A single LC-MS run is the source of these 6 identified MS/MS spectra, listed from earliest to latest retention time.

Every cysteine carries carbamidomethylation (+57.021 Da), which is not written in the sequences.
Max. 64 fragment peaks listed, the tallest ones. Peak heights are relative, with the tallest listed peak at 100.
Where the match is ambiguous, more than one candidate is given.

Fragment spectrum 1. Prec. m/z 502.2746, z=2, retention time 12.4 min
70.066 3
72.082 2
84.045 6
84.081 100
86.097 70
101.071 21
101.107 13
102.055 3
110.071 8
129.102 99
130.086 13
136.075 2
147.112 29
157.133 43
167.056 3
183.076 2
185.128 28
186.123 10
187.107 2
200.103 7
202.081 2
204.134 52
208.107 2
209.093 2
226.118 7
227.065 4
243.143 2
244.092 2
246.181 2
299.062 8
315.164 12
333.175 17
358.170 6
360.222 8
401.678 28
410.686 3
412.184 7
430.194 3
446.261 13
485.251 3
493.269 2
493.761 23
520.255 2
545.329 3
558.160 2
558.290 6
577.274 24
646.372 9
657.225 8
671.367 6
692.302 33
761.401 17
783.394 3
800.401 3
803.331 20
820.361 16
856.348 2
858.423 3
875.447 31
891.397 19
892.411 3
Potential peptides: {"KNDTVLEGK": "confident"}
Modifications: none
Organism: Nasonia vitripennis
Ions assigned: 72.082 -> immonium V, 84.045 -> immonium E-H2O, 84.081 -> immonium K-NH3, 86.097 -> immonium L/I, 101.107 -> a(1), 102.055 -> immonium E, 129.102 -> y(1)-H2O, 130.086 -> y(1)-NH3, 147.112 -> y(1), 186.123 -> y(2)-H2O, 187.107 -> y(2)-NH3, 204.134 -> y(2), 226.118 -> b(2)-NH3, 243.143 -> b(2), 315.164 -> y(3)-H2O, 333.175 -> y(3), 358.170 -> b(3), 430.194 -> internal NDTV, 446.261 -> y(4), 493.269 -> precursor-H2O²⁺, 493.761 -> precursor-NH3²⁺, 545.329 -> y(5), 558.290 -> b(5), 646.372 -> y(6), 671.367 -> b(6), 761.401 -> y(7), 783.394 -> b(7)-NH3, 800.401 -> b(7), 858.423 -> y(8)-NH3, 875.447 -> y(8)
Likely co-fragmented peptide: LAQDGCNVK [z=2] - 185.128 -> b(2), 246.181 -> y(2), 360.222 -> y(3), 520.255 -> y(4), 577.274 -> y(5), 692.302 -> y(6), 820.361 -> y(7), 891.397 -> y(8)

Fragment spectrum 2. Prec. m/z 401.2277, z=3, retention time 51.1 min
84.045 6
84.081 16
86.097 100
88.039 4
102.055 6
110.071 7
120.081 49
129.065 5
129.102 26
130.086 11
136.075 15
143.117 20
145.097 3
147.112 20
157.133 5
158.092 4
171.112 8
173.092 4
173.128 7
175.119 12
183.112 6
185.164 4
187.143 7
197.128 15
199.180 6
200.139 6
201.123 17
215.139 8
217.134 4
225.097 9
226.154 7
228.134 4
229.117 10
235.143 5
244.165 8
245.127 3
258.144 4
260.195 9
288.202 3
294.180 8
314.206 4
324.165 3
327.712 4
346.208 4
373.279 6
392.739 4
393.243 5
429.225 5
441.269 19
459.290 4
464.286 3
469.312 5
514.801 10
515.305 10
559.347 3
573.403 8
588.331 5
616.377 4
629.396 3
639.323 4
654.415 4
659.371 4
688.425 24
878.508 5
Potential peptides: {"VSHPFAVAVFK": "confident"}
Modifications: none
Ions assigned: 84.081 -> immonium K-NH3, 110.071 -> immonium H, 120.081 -> immonium F, 129.102 -> y(1)-H2O, 130.086 -> y(1)-NH3, 147.112 -> y(1), 197.128 -> y(3)²⁺, 294.180 -> y(2), 324.165 -> b(3), 464.286 -> y(4), 639.323 -> b(6), 878.508 -> y(8)

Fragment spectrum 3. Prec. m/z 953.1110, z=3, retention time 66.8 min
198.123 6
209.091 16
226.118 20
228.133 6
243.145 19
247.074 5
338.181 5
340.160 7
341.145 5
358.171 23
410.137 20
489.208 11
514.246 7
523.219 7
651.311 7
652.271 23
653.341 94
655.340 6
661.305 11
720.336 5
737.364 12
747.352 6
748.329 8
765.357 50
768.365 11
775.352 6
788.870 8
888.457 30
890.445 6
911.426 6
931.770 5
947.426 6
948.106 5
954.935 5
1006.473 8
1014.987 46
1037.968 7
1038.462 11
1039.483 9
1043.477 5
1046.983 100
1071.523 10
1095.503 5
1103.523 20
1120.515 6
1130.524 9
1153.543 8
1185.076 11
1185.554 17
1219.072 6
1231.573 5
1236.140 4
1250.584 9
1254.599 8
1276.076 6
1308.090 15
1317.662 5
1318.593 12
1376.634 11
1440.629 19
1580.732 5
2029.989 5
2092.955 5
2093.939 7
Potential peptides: {"NKDMYIPSSLENFSTSM(+15.99)KDPAFYR": "confident"}
Modifications: oxidation on M17
Organism: Nasonia vitripennis
Ions assigned: 226.118 -> b(2)-NH3, 243.145 -> b(2), 247.074 -> internal DM, 338.181 -> y(2), 340.160 -> b(3)-H2O, 341.145 -> b(3)-NH3, 358.171 -> b(3), 410.137 -> internal DMY, 489.208 -> b(4), 514.246 -> internal PSSLE, 523.219 -> internal DMYI, 652.271 -> b(5), 653.341 -> y(5), 737.364 -> a(6), 747.352 -> b(6)-H2O, 748.329 -> b(6)-NH3, 765.357 -> b(6), 768.365 -> y(6), 911.426 -> y(15)²⁺, 931.770 -> precursor-CH4SO³⁺, 947.426 -> precursor-NH3³⁺, 954.935 -> y(16)²⁺, 1014.987 -> y(18)-CH4SO²⁺, 1037.968 -> y(18)-H2O²⁺, 1038.462 -> y(18)-NH3²⁺, 1046.983 -> y(18)²⁺, 1071.523 -> y(19)-CH4SO²⁺, 1103.523 -> y(19)²⁺, 1130.524 -> y(9), 1231.573 -> y(10), 1250.584 -> y(21)²⁺, 1254.599 -> y(11)-CH4SO, 1308.090 -> y(22)²⁺, 1318.593 -> y(11), 2092.955 -> y(18)

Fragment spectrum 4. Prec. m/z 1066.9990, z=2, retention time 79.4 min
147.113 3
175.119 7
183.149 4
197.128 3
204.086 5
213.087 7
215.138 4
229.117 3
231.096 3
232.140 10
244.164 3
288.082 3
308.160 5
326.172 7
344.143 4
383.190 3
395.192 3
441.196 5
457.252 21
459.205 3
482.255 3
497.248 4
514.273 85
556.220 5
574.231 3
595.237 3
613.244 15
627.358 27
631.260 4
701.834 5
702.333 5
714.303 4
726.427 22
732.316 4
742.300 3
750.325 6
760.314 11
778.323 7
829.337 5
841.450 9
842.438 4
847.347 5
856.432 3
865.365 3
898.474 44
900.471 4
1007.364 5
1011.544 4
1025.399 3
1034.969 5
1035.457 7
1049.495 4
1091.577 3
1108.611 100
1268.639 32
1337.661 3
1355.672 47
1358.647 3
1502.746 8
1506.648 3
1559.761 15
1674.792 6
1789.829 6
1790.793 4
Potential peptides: {"ETLDDGFSCPIGDVIGPQGR": "confident"}
Modifications: only the fixed ones
Organism: Nasonia vitripennis
Ions assigned: 175.119 -> y(1), 197.128 -> internal TL-H2O, 213.087 -> b(2)-H2O, 215.138 -> internal TL, 229.117 -> internal LD, 231.096 -> b(2), 232.140 -> y(2), 288.082 -> internal DDG, 326.172 -> b(3)-H2O, 344.143 -> internal LDD, 383.190 -> internal PIGD, 441.196 -> b(4)-H2O, 457.252 -> y(4), 459.205 -> b(4), 497.248 -> y(5)-NH3, 514.273 -> y(5), 556.220 -> b(5)-H2O, 574.231 -> b(5), 613.244 -> b(6)-H2O, 627.358 -> y(6), 631.260 -> b(6), 726.427 -> y(7), 750.325 -> a(7), 760.314 -> b(7)-H2O, 778.323 -> b(7), 841.450 -> y(8), 847.347 -> b(8)-H2O, 865.365 -> b(8), 898.474 -> y(9), 1007.364 -> b(9)-H2O, 1011.544 -> y(10), 1025.399 -> b(9), 1091.577 -> y(11)-NH3, 1108.611 -> y(11), 1268.639 -> y(12), 1337.661 -> y(13)-H2O, 1355.672 -> y(13), 1502.746 -> y(14), 1506.648 -> b(14), 1559.761 -> y(15), 1674.792 -> y(16), 1789.829 -> y(17)

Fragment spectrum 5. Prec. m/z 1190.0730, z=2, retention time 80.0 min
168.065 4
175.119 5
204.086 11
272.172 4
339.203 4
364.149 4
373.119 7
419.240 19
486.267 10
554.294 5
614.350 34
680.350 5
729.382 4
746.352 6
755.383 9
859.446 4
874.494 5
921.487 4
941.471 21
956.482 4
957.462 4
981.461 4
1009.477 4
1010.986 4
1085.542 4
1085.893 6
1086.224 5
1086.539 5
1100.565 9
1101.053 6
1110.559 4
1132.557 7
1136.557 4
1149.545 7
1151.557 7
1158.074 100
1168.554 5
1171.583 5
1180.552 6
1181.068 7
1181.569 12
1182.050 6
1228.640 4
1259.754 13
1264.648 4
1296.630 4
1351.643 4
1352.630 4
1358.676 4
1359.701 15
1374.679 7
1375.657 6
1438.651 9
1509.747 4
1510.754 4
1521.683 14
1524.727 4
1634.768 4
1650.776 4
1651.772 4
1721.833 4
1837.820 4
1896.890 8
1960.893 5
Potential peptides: {"DASVTVRPDWVTIEEM(+15.99)DFPR": "probable"}
Modifications: oxidation on M16
Ions assigned: 175.119 -> y(1), 272.172 -> y(2), 419.240 -> y(3), 729.382 -> b(7), 746.352 -> y(6)-CH4SO, 941.471 -> b(9), 1132.557 -> y(19)²⁺, 1158.074 -> precursor-CH4SO²⁺, 1181.068 -> precursor-H2O²⁺, 1181.569 -> precursor-NH3²⁺, 1438.651 -> y(11), 1896.890 -> b(17)-CH4SO, 1960.893 -> b(17)

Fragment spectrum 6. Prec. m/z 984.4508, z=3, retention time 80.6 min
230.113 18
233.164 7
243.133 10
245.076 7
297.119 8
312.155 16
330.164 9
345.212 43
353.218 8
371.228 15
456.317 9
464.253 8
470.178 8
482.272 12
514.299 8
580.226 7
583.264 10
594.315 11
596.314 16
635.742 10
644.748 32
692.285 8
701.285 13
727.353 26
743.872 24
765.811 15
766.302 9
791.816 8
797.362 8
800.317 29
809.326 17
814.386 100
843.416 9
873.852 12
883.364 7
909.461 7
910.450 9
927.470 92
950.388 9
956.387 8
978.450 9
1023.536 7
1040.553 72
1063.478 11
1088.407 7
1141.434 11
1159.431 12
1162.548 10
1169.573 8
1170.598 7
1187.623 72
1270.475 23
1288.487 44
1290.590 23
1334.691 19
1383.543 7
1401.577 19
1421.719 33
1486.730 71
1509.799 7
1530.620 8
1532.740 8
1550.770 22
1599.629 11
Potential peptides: {"EAGGANDKGDEDEIESFFLLSMNHPTK": "confident"}
Modifications: none
Organism: Nasonia vitripennis
Ions assigned: 230.113 -> a(3), 243.133 -> internal EI, 245.076 -> internal DE, 297.119 -> b(4)-H2O, 312.155 -> internal IES-H2O, 330.164 -> internal IES, 345.212 -> y(3), 470.178 -> internal SMNH, 482.272 -> y(4), 580.226 -> b(12)²⁺, 594.315 -> y(10)²⁺, 596.314 -> y(5), 635.742 -> b(13)-H2O²⁺, 644.748 -> b(13)²⁺, 692.285 -> b(14)-H2O²⁺, 701.285 -> b(14)²⁺, 727.353 -> y(6), 765.811 -> b(15)²⁺, 797.362 -> y(7)-NH3, 800.317 -> b(16)-H2O²⁺, 809.326 -> b(16)²⁺, 814.386 -> y(7), 873.852 -> b(17)-H2O²⁺, 909.461 -> y(8)-H2O, 910.450 -> y(8)-NH3, 927.470 -> y(8), 956.387 -> b(18)²⁺, 978.450 -> precursor-H2O³⁺, 1040.553 -> y(9), 1141.434 -> b(12)-H2O, 1170.598 -> y(10)-NH3, 1187.623 -> y(10), 1270.475 -> b(13)-H2O, 1288.487 -> b(13), 1334.691 -> y(11), 1401.577 -> b(14), 1421.719 -> y(12), 1530.620 -> b(15), 1532.740 -> y(13)-H2O, 1550.770 -> y(13), 1599.629 -> b(16)-H2O

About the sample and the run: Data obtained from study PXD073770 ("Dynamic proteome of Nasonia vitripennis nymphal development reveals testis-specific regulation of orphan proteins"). Organism(s): Nasonia vitripennis. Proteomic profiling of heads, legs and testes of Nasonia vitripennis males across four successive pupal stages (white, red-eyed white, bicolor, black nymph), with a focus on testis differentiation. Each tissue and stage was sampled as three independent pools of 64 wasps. The peptides result from digestion with trypsin. Which instrument? Q Exactive HF.